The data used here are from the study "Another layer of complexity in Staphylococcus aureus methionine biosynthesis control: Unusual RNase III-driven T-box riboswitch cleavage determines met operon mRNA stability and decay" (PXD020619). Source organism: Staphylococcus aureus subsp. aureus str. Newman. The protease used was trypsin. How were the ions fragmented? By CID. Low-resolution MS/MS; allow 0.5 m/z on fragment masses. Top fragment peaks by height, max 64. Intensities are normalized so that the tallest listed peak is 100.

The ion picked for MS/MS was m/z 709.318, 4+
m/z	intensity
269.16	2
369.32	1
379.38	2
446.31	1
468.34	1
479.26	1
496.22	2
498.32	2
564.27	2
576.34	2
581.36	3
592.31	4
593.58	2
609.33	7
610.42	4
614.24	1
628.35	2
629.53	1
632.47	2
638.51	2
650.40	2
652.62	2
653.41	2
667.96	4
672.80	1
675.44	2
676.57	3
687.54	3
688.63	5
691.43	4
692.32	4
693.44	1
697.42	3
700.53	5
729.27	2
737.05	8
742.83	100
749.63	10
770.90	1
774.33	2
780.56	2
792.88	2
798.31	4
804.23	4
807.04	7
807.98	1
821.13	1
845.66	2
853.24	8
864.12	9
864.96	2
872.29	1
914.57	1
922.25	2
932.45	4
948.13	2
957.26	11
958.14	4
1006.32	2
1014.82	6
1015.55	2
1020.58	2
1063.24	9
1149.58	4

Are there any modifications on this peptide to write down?
No, none to report.

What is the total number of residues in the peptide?
Its length is 23 residues.

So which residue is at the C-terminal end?
R, arginine.

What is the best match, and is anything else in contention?
YNFAITPDWNDYDTFVDMKEHGR 0.99

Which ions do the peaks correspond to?
742.83  y18+++
957.26  y15++
749.63  y12++
864.12  y14++
1063.24  y17++
737.05  y18-H2O+++ or y18-NH3+++
853.24  y21+++
807.04  y13++
932.45  b15++
667.96  y11++
804.23  y20+++
592.31  b5-NH3
581.36  a5
780.56  y19+++
638.51  y15+++
496.22  b4
379.38  y6++

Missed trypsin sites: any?
1 altogether: after K19.

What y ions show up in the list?
y6, y11, y12, y13, y14, y15, y17, y18, y19, y20 and y21.

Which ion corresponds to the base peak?
The peak at m/z 742.83 is y18+++: the last 18 residues (TPDWNDYDTFVDMKEHGR), charge 3+.